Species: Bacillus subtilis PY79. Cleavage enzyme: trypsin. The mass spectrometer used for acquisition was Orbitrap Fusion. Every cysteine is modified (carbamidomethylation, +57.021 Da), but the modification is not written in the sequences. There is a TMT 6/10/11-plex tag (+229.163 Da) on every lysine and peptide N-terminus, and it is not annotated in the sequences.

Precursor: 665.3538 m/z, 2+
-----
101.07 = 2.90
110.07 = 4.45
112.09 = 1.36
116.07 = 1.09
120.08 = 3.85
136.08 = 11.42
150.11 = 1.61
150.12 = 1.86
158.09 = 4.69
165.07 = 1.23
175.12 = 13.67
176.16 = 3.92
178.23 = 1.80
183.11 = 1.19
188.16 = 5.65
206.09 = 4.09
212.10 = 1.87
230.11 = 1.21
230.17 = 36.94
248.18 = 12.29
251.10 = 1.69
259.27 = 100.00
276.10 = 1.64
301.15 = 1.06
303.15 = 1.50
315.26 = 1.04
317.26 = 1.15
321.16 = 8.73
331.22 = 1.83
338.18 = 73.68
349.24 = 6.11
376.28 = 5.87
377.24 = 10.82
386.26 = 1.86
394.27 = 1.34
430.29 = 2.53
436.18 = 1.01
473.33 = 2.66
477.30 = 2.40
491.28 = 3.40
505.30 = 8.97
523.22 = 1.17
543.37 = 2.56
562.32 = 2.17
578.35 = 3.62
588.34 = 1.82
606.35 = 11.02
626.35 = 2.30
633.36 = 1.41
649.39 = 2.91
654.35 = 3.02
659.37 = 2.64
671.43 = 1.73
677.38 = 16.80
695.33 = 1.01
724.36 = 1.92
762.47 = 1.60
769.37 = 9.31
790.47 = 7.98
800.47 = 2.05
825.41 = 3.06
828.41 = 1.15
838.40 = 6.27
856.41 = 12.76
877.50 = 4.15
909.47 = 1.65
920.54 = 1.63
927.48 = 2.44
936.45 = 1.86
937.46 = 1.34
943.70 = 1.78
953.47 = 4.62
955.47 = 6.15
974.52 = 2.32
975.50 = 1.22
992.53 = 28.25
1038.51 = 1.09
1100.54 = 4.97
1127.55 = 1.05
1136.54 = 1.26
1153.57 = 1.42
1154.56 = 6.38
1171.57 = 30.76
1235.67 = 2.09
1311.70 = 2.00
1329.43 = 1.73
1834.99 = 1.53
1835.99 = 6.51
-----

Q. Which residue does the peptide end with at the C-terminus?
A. The residue is arginine (R).

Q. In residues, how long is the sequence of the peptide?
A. Its length is 9 residues.

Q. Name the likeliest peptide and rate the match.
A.
1. FQTALSDYR (confidence 0.99)

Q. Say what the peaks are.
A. {"175.12": "y1", "338.18": "y2", "724.36": "y6", "825.41": "y7", "953.47": "y8", "377.24": "b1", "505.30": "b2", "606.35": "b3", "677.38": "b4", "790.47": "b5", "877.50": "b6", "992.53": "b7", "158.09": "y1-NH3", "321.16": "y2-NH3", "436.18": "y3-NH3", "523.22": "y4-NH3", "936.45": "y8-NH3", "588.34": "b3-H2O", "659.37": "b4-H2O", "974.52": "b7-H2O", "975.50": "b7-NH3", "349.24": "a1", "477.30": "a2", "578.35": "a3", "649.39": "a4", "762.47": "a5", "212.10": "internal QT-H2O", "230.11": "internal QT", "301.15": "internal QTA", "101.07": "imm. Q", "112.09": "imm. R-NH3", "120.08": "imm. F", "136.08": "imm. Y", "230.17": "tag ion"}

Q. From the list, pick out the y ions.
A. y1, y2, y6, y7 and y8.

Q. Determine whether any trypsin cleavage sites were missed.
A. Missed sites: 0.

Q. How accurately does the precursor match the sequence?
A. A theoretical m/z of 665.3537 puts the error at +0.2 ppm.

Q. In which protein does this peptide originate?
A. Transcriptional regulatory protein MalR (malR, O05251), residues 111 to 119.